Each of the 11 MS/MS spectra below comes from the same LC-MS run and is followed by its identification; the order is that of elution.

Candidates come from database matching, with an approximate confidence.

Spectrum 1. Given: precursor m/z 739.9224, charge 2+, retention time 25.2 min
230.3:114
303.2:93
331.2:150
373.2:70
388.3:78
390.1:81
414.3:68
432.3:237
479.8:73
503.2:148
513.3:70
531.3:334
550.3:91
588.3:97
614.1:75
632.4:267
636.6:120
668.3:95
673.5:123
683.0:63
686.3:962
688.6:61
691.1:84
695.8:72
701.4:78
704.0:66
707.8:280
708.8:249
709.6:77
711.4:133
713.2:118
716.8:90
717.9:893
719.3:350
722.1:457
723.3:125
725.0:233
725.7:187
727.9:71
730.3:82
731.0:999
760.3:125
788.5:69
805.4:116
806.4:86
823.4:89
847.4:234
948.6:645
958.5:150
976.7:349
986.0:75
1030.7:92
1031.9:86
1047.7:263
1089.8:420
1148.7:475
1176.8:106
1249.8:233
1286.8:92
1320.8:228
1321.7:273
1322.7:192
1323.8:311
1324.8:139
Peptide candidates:
- [TMT6plex]-TTVTSSK[Acetyl]ISQR - secure, 99%
Chemical formula: C59[13C]4H112N17[15N]O22
Precursor mass error: -0.0 ppm
Species: Homo sapiens
Fragment ions: precursor-H2O^2+ at 731.0, y8 at 948.6, y10 at 1148.7, b8 at 1089.8, b5 at 719.3, b7 at 976.7, b3 at 531.3, b4 at 632.4, y9 at 1047.7, b2 at 432.3, y7 at 847.4, b1 at 331.2, b7-H2O at 958.5, y4 at 503.2, y6 at 760.3, y5 at 673.5, b9 at 1176.8, y2 or a1 at 303.2, b10-H2O at 1286.8, y3 at 390.1, b5-H2O at 701.4, y3-NH3 at 373.2, b3-H2O at 513.3, b6-H2O at 788.5, b2-H2O at 414.3

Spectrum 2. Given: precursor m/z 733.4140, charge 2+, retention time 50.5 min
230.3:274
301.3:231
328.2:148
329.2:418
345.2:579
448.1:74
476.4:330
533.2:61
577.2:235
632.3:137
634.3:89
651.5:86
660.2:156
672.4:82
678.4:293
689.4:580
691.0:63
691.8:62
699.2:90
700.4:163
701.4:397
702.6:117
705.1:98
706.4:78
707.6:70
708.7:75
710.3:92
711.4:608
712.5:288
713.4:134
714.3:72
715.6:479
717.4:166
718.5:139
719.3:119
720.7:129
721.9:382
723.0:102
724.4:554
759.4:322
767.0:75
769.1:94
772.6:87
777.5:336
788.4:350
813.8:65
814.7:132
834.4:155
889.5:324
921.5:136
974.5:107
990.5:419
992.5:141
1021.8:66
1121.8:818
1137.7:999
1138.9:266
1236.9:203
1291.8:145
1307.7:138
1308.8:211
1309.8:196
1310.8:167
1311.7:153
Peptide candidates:
- [TMT6plex]-VFTTVGSAEK[Acetyl]R - secure, 99%
Chemical formula: C62[13C]4H109N16[15N]O20
Precursor mass error: -0.3 ppm
Species: Homo sapiens
Fragment ions: y10 at 1137.7, y6 at 689.4, y2 at 345.2, precursor-H2O^2+ at 724.4, y9 at 990.5, b1 at 329.2, y7 at 788.4, b5 at 777.5, b2 at 476.4, y8 at 889.5, b5-H2O at 759.4, b4 at 678.4, b3 at 577.2, a1 at 301.3, b6 at 834.4, y2-NH3 at 328.2, b10 at 1291.8, b8 at 992.5, y5 at 632.3, b7 at 921.5, b8-H2O at 974.5, y6-NH3 at 672.4

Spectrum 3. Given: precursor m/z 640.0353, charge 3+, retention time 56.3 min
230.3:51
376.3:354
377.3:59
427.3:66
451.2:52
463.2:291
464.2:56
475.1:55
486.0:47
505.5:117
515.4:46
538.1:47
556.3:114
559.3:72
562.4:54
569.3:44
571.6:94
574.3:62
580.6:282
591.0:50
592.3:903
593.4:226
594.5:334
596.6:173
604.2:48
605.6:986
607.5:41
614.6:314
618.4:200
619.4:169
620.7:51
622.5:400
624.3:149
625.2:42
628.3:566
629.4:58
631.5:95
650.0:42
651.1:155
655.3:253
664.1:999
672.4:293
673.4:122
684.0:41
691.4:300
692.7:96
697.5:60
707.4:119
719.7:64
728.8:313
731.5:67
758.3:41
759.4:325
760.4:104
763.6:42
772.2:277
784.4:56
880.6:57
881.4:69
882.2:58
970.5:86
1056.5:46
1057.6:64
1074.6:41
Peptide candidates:
- [TMT6plex]-TEVLSPNSK[Acetyl]VESK[TMT6plex] - secure, 99%
Chemical formula: C78[13C]8H146N18[15N]2O28
Precursor mass error: +0.8 ppm
Species: Homo sapiens
Fragment ions: b10^2+ at 664.1, y3 at 592.3, y1 at 376.3, b5 at 759.4, b9^2+ at 614.6, b11^2+ at 728.8, y4 at 691.4, b4 at 672.4, y2 at 463.2, y8^2+ at 580.6, b12^2+ at 772.2, y3 isotope at 593.4, y9^2+ at 624.3, b4 isotope at 673.4, b5 isotope at 760.4, b7 at 970.5, b3 at 559.3, a5 at 731.5, b8 at 1057.6, y3-H2O at 574.3, y1 isotope at 377.3, y2 isotope at 464.2

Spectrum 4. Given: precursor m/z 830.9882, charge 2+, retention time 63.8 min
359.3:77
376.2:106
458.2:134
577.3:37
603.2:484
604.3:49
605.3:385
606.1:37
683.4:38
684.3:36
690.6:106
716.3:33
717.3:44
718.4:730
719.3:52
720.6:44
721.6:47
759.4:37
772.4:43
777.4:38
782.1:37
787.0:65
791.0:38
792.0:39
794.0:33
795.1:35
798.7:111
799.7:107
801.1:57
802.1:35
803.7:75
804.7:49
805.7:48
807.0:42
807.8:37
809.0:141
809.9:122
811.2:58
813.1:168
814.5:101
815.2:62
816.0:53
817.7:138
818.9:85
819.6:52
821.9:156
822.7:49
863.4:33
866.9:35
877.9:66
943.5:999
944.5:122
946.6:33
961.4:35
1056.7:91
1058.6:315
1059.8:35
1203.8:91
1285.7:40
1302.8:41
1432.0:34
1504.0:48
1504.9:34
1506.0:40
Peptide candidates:
- [TMT6plex]-EVFIPQDGK[Acetyl]K[TMT6plex] - secure, 99%
Chemical formula: C71[13C]8H127N15[15N]2O21
Precursor mass error: +1.0 ppm
Species: Homo sapiens
Fragment ions: y6 at 943.5, y4 or b4 at 718.4, y3 at 603.2, b3 at 605.3, b7 at 1058.6, precursor-H2O^2+ at 821.9, b2 at 458.2, y6 isotope at 944.5, y1 at 376.2, y7 at 1056.7, y8 at 1203.8, y3 isotope at 604.3, y9 at 1302.8, a3 at 577.3, b3 isotope at 606.1

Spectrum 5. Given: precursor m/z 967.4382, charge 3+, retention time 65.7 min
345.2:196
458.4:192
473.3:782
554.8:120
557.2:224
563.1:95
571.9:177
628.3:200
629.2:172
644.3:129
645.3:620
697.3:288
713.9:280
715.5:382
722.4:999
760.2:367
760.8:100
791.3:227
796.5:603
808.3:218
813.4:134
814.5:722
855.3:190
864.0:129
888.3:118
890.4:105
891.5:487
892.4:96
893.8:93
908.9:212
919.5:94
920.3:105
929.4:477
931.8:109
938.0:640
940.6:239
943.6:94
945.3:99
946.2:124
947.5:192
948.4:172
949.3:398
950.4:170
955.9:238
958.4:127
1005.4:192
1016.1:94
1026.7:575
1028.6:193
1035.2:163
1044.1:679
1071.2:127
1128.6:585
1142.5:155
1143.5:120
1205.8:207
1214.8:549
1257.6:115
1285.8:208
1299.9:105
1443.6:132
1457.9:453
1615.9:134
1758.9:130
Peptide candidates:
- [TMT6plex]-DLVASVPDMQGDGEDNHMDGDK[Acetyl]GAR - secure, 99%
Chemical formula: C114[13C]4H187N34[15N]O46S2
Precursor mass error: +0.4 ppm
Species: Homo sapiens
Fragment ions: y13^2+ at 722.4, y4 at 473.3, b6 at 814.5, y19^2+ at 1044.1, y17^2+ at 938.0, y6 at 645.3, b6-H2O at 796.5, b19^2+ at 1128.6, b8 at 1026.7, b21^2+ at 1214.8, y8 at 891.5, b12 at 1457.9, b5 at 715.5, y7 at 760.2, b5-H2O at 697.3, b3 at 557.2, y15^2+ at 808.3, b10 at 1285.8, b21-H2O^2+ at 1205.8, b4 or y6-NH3 at 628.3, b1 at 345.2, y9 at 1028.6, b2 at 458.4, b17^2+ at 1005.4, y10^2+ at 571.9, y10 at 1142.5, y15 at 1615.9, y13 at 1443.6, b15 at 1758.9, b18^2+ at 1071.2, y10 isotope at 1143.5, y11 at 1257.6, b22^2+ at 1299.9, y8 isotope at 892.4

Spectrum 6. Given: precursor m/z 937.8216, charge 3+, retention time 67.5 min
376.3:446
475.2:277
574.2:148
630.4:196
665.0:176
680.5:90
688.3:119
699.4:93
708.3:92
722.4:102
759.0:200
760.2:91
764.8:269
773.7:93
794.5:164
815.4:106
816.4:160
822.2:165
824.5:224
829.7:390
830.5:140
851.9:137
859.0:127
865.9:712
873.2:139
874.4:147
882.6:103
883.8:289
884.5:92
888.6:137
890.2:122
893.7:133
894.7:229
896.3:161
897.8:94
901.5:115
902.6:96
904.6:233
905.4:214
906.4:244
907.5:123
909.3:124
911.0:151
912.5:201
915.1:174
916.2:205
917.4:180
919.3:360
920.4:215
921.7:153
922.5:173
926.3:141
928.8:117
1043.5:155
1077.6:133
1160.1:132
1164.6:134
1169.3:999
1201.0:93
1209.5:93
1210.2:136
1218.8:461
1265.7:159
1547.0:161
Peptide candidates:
- [TMT6plex]-ITAEATGK[Acetyl]DTSSITSC[Carbamidomethyl]GDGNVVK[TMT6plex] - secure, 99%
Chemical formula: C111[13C]8H201N29[15N]2O44S
Precursor mass error: +2.0 ppm
Species: Homo sapiens
Fragment ions: b21^2+ at 1169.3, b22^2+ at 1218.8, y1 at 376.3, y2 at 475.2, b14^2+ at 824.5, b10^2+ at 630.4, b6 at 816.4, y10 at 1265.7, b8 at 1043.5, y3 at 574.2, y9 at 1164.6, y8 at 1077.6, b21-H2O^2+ at 1160.1, b15-H2O^2+ at 859.0, y4 at 688.3, b14-H2O^2+ at 815.4, b22-H2O^2+ at 1209.5, b12-H2O^2+ at 708.3

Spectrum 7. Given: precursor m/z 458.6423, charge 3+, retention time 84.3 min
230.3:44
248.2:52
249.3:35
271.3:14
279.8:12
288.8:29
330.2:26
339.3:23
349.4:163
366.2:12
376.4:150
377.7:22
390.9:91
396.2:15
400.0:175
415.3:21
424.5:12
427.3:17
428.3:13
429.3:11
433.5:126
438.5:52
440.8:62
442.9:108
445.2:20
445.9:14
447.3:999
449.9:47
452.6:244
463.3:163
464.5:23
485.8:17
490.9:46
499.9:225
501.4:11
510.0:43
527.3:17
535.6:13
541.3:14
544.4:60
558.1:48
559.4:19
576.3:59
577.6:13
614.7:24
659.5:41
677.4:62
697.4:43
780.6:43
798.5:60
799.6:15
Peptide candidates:
- [TMT6plex]-LALK[Acetyl]TLSK[TMT6plex] - probable, 95%
Chemical formula: C58[13C]8H118N12[15N]2O16
Precursor mass error: -0.6 ppm
Fragment ions: b6-H2O^2+ at 447.3, precursor-H2O^3+ at 452.6, b7^2+ at 499.9, b5^2+ at 400.0, y2 at 463.3, b4^2+ at 349.4, y1 at 376.4, b5-H2O^2+ at 390.9, y4 at 677.4, b5 at 798.5, y3 at 576.3, b4 at 697.4, y4^2+ at 339.3, y2 isotope at 464.5, y2-H2O at 445.2, b5 isotope at 799.6

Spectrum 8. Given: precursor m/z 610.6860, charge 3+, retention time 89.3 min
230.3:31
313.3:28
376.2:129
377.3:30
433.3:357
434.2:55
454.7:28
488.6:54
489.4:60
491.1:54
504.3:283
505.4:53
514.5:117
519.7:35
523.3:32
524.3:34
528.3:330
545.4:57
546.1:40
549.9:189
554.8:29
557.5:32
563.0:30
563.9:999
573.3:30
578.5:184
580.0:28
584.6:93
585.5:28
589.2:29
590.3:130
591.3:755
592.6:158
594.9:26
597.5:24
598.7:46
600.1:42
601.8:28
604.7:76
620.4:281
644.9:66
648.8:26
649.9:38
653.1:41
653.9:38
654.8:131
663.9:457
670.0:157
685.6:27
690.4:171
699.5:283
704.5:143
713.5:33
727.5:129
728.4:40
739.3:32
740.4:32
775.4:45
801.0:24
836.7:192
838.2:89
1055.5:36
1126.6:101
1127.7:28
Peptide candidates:
- [TMT6plex]-RGFGFGGFAISAGK[TMT6plex] - secure, 99%
Chemical formula: C80[13C]8H134N20[15N]2O20
Precursor mass error: +0.4 ppm
Species: Homo sapiens
Fragment ions: b9^2+ at 563.9, y4 at 591.3, b11^2+ at 663.9, y2 at 433.3, b8^2+ at 528.3, y3 at 504.3, b12^2+ at 699.5, b10^2+ at 620.4, b12-H2O^2+ at 690.4, y10^2+ at 592.6, y5 at 704.5, b11-H2O^2+ at 654.8, b3 at 590.3, y1 at 376.2, b9 at 1126.6, y2 isotope at 434.2, y3 isotope at 505.4, y6 at 775.4, b8 at 1055.5, y1 isotope at 377.3, b7^2+ at 454.7, b9 isotope at 1127.7

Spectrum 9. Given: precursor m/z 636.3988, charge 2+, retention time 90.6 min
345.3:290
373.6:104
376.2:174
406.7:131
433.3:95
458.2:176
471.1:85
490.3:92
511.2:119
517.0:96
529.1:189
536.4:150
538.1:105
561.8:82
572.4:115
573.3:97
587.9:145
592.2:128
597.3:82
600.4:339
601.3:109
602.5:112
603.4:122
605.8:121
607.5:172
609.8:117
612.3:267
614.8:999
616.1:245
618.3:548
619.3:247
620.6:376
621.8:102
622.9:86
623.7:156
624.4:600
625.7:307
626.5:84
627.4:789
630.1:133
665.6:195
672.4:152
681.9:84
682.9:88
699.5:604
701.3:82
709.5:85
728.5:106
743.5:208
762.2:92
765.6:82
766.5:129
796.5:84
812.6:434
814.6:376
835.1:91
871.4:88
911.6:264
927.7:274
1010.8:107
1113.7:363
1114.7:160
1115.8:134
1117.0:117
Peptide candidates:
- [TMT6plex]-DLAAVLVVSR - secure, 99%
Chemical formula: C54[13C]4H103N14[15N]O16
Precursor mass error: +1.5 ppm
Species: Homo sapiens
Fragment ions: precursor-H2O^2+ at 627.4, b5 at 699.5, b6 at 812.6, y8 at 814.6, b4 at 600.4, b1 at 345.3, y9 at 927.7, b7 at 911.6, y7 at 743.5, b2 at 458.2, y6 at 672.4, b3-H2O at 511.2, a4 at 572.4, b4 isotope at 601.3, b8 at 1010.8, y8-H2O at 796.5

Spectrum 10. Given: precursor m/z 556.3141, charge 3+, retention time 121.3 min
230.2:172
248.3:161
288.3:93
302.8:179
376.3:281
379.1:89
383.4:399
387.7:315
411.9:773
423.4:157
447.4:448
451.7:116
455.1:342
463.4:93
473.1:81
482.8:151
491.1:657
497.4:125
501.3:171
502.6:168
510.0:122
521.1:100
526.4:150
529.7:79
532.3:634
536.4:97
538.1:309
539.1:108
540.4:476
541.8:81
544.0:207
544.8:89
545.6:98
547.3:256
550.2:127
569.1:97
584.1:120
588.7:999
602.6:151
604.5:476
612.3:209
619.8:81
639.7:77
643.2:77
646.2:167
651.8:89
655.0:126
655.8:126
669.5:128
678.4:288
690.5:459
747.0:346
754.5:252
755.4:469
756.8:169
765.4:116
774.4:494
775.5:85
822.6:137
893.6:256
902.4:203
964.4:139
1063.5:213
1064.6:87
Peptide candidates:
- [TMT6plex]-AFFK[Acetyl]GAWSNVLR - secure, 99%
Chemical formula: C77[13C]4H120N19[15N]O18
Precursor mass error: +0.6 ppm
Fragment ions: y5 at 588.7, b5^2+ at 411.9, y6 at 774.4, b7^2+ at 540.4, b10^2+ at 690.5, b6^2+ at 447.4, b4^2+ at 383.4, b11^2+ at 747.0, y6^2+ at 387.7, b6 at 893.6, y8 at 902.4, y4 at 501.3, y7^2+ at 423.4, b5 at 822.6, b8^2+ at 584.1, y8^2+ at 451.7, b4 at 765.4, y2 at 288.3, y6 isotope at 775.5

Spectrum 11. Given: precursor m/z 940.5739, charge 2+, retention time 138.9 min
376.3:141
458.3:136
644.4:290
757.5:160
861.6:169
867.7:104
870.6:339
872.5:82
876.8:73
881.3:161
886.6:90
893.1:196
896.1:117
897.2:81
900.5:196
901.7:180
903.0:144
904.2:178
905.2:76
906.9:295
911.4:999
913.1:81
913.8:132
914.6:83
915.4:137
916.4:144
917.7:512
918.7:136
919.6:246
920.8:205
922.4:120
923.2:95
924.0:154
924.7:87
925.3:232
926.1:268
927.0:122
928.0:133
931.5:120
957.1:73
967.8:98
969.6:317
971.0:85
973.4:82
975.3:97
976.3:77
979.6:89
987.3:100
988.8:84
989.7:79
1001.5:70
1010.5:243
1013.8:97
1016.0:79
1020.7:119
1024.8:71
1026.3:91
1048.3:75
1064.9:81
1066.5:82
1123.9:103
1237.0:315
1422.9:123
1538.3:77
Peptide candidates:
- [TMT6plex]-LDADLLVPASVK[Acetyl]VLR - secure, 99%
Chemical formula: C83[13C]4H151N20[15N]O24
Precursor mass error: -0.7 ppm
Species: Homo sapiens
Fragment ions: b6 at 870.6, b7 at 969.6, y11 at 1237.0, b4 at 644.4, b5 at 757.5, b2 at 458.3, y13 at 1422.9

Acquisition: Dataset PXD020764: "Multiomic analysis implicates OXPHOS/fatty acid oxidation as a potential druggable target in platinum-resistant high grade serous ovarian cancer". Origin (species): Homo sapiens. Conditions of this sample: material: cells; health: high grade serous ovarian cancer; extract: acetyl-lysine peptide enrichment (acetylome); multiplexed conditions: cell line pairs (platinum-sensitive and resistant), carboplatin 8 h, 24 h or vehicle, plus bridge channel. enzyme=trypsin. Run on Orbitrap Fusion, fragmented with CID. Fragment m/z values are accurate only to about 0.5.